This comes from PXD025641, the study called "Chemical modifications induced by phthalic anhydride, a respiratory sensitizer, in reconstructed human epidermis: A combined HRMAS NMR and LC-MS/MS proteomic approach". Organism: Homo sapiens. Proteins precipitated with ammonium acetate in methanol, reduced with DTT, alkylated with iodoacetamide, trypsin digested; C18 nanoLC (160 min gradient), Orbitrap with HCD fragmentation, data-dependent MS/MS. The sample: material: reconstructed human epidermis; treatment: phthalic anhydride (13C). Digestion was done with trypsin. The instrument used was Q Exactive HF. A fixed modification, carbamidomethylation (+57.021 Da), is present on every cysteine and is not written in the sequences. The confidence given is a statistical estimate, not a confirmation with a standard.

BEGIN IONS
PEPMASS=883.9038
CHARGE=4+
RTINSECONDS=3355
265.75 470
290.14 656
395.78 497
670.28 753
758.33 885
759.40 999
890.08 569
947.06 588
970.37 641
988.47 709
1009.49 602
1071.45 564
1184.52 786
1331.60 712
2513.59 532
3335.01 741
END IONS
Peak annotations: 290.14 [y2 +DR] | 759.40 [y6] | 670.28 [b6] | 970.37 [b9 +GQD] | 1071.45 [b10 +T] | 1184.52 [b11 +I] | 758.33 [b14++ +HGH]
Best hit: HSTSQEGQDTIHGHPGSSSGGRQGSHYEQLVDR selected as M+1
Match confidence: possible
Measured neutral mass: 3531.586 Da (M+1 peak)